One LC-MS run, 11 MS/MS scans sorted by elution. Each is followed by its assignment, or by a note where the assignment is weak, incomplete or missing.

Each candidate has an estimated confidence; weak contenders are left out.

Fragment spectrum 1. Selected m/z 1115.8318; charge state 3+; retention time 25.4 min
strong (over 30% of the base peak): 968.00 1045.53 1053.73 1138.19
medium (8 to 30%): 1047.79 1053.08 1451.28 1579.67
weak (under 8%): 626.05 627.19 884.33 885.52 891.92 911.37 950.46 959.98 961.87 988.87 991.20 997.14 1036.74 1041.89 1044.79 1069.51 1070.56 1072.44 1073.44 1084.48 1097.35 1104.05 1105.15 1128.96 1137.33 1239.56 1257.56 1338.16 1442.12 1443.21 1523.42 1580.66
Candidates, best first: unknown

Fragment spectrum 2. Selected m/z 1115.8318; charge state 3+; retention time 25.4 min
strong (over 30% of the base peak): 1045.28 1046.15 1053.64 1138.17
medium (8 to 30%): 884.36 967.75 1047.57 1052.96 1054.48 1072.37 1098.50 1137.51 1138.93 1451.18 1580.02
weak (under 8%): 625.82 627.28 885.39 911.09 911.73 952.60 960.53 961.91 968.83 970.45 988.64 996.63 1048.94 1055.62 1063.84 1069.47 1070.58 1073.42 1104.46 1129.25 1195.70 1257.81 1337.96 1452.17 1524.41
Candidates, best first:
* GM[+15.9949]P[+15.9949]GSPGGP[+15.9949]GNDGKPGP[+15.9949]P[+15.9949]GSQGESGRP[+15.9949]GPP[+15.9949]GPSGPR 20%
* GMP[+15.9949]GSP[+15.9949]GGP[+15.9949]GNDGKPGP[+15.9949]P[+15.9949]GSQGESGRP[+15.9949]GP[+15.9949]PGPSGPR 10%
Localization is not certain.
Peak labels, assuming the first:
ion	m/z
y13++	625.82
y19++	911.73
y20++	967.75
y21++	996.63
y22++	1045.28
b12	1072.37
b12 M+1	1073.42
y24++	1137.51

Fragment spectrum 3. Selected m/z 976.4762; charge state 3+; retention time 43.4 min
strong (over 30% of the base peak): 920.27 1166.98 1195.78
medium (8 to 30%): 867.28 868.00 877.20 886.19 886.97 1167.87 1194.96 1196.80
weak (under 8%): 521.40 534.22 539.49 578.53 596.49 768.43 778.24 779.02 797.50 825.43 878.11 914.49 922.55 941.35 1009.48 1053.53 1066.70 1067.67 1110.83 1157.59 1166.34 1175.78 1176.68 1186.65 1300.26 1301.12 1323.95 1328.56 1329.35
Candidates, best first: unidentified

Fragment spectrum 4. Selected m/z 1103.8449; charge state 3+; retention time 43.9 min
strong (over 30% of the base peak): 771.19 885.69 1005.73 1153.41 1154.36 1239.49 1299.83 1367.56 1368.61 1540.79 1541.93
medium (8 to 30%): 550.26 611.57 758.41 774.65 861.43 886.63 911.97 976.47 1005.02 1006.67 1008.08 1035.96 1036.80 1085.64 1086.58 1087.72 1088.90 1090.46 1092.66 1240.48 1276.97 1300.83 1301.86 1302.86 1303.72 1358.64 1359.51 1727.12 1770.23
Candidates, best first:
* GFSGLDGAKGDAGPAGPKGEPGSP[+15.9949]GENGAP[+15.9949]GQMGPR 30%
Peak labels:
ion	m/z
y7	758.41
y16++ or b26+++	771.19
b20++	885.69
y30+++	911.97
y20++	976.47
y21++	1005.02
y34+++	1035.96
y25++	1153.41
y27++	1239.49
b29++	1276.97
y13	1299.83
y13 M+1	1300.83
b16	1358.64
y30++	1367.56
y16	1540.79
y16 M+1	1541.93

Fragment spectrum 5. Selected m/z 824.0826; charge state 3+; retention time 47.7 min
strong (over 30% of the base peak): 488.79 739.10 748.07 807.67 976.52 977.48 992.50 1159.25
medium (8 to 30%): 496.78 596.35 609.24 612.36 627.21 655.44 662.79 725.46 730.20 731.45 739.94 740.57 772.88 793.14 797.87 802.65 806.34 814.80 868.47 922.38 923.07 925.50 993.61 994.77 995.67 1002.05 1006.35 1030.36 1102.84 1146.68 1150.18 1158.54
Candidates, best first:
* GPP[+15.9949]GSAGSP[+15.9949]GKDGLNGLP[+15.9949]GPIGPP[+15.9949]GPR 30%
Peak labels:
ion	m/z
y10++	488.79
y6	596.35
b8-H2O	609.24
b8	627.21
b15++	662.79
b17-H2O++	739.10
b17++	748.07
y8	806.34
y19++	922.38
b11	925.50
y10	976.52
y10 M+1	977.48
y21++	994.77
y22++	1030.36
y12	1146.68
y25++	1158.54

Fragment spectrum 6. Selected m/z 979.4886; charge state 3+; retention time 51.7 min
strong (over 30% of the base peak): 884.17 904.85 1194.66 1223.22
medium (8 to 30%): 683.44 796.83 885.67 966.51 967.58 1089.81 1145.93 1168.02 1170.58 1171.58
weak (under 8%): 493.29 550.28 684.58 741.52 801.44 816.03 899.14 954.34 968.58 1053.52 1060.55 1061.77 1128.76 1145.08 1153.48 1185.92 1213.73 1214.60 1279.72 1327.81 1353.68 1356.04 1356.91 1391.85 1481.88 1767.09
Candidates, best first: no reliable match

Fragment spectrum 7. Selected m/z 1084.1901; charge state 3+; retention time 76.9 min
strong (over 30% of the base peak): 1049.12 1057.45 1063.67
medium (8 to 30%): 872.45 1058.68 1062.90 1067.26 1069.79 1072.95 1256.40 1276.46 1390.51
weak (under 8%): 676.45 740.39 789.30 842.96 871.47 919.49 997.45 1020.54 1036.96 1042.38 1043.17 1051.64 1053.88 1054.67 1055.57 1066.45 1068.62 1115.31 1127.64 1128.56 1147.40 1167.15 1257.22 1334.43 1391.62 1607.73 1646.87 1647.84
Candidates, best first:
* TTGIVLDSGDGVTHNVPIYEGYALPHAIM[+15.9949]R and a calcium ion in place of two protons (+37.947 Da), position not fixed by the fragments 20%
* TTGIVLDSGDGVTHNVPIYEGYALP[+15.9949]HAIMR plus a calcium ion in place of two protons (+37.947 Da), site not determined 10%
* TTGIVLDSGDGVTHNVP[+15.9949]IYEGYALPHAIMR plus a calcium ion in place of two protons (+37.947 Da), site not determined 10%
Localization is not certain.
Peak labels, assuming the first:
ion	m/z
y6	740.39
b10	997.45
y18++	1049.12
b24++	1256.40
y23++	1276.46
y25++	1390.51
y14	1646.87
y14 M+1	1647.84

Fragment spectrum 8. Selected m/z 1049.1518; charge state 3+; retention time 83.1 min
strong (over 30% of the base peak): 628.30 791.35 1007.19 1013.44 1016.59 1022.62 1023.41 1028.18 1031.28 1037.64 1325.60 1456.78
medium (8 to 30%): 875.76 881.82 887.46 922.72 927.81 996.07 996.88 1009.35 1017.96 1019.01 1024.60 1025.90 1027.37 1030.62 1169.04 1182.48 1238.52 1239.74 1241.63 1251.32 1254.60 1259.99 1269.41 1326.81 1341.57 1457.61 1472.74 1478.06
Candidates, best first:
* C[+57.0215]DIDIRKDLYANN[-17.0265]VM[+15.9949]SGGTTMYPGIADR 15%
* C[+57.0215]DIDIRKDLYAN[-17.0265]NVM[+15.9949]SGGTTMYPGIADR 15%
Localization is not certain.
Peak labels, assuming the first:
ion	m/z
y6	628.30
y7	791.35
y18++	927.81
y27+++	996.07
y19++	1009.35
b8	1016.59
y9	1023.41
y9 M+1	1024.60
b21-H2O++	1169.04
y12	1238.52
b22++	1259.99
y13	1325.60
y14	1472.74

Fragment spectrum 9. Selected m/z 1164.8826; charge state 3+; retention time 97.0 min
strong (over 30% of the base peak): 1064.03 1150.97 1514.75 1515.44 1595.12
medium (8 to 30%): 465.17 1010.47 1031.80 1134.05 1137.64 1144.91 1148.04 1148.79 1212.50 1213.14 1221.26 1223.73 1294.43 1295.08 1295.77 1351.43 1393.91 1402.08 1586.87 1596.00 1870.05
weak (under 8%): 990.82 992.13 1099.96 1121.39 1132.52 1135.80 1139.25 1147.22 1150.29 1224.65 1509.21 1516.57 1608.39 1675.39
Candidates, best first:
* FRC[+57.0215]PETLFQPSFIGMESAGIHETTYN[+0.9840]SIMK 20%
* FR[+0.9840]C[+57.0215]PETLFQPSFIGMESAGIHETTYNSIMK 10%
Localization is not certain.
Peak labels, assuming the first:
ion	m/z
y18++	992.13
y27+++	1010.47
y28+++	1064.03
y20-H2O++	1099.96
y21-H2O++	1148.79
y22-H2O++	1212.50
y23++	1295.08
y24++	1351.43
y25++	1402.08
y27++	1515.44
y28++	1595.12
b28++	1608.39
y17	1870.05

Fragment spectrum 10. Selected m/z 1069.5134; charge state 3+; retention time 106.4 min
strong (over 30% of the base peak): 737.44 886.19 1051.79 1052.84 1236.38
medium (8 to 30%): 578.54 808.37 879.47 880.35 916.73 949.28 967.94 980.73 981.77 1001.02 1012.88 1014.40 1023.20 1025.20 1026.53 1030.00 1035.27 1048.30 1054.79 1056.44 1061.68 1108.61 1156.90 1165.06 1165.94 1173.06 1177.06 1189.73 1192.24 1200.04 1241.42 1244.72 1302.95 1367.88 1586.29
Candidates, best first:
* [+57.0215]-DIKEKLC[+57.0215]YVALDFENEMATAASSSSLEK 10%
* DIK[+57.0215]EKLC[+57.0215]YVALDFENEMATAASSSSLEK 5%
* DIKEK[+57.0215]LC[+57.0215]YVALDFENEMATAASSSSLEK 5%
Localization is not certain.
Peak labels, assuming the first:
ion	m/z
y7	737.44
y8	808.37
y9	879.47
y9 M+1	880.35
y10	980.73
y10 M+1	981.77
y19++	1001.02
y11	1051.79
y11 M+1	1052.84
b9-NH3	1189.73
b20++	1200.04

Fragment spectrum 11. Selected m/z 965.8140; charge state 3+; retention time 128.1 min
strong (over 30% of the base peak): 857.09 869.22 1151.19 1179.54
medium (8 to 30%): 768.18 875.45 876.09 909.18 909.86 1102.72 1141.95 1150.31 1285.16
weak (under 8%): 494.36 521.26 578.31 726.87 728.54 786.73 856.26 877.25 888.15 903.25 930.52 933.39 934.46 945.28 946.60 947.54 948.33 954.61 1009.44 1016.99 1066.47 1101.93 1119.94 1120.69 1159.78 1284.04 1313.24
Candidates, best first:
* GLTGPIGPP[+15.9949]GPAGAP[+15.9949]GDKGEAGPSGPP[+15.9949]GPTGAR 35%
Peak labels:
ion	m/z
b6-H2O	521.26
b7-H2O	578.31
y8	768.18
y19++	869.22
y30+++	875.45
y31+++	909.18
y11	1009.44
y23++	1016.99
y12	1066.47
y25++	1101.93
y26-NH3++ or y26-H2O++	1141.95
y26++	1150.31
y27++	1179.54
y29++	1284.04

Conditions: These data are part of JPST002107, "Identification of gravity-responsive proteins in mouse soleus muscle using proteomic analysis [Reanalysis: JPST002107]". Sample source (organism): Mus musculus. Sample details: strain: C57BL/6J; material: soleus muscle; treatment: hypergravity. Proteins were subjected to digestion with trypsin. Measurements were performed with LTQ Orbitrap Elite as the instrument. Fragments were measured at unit resolution, so match them within 0.5 m/z.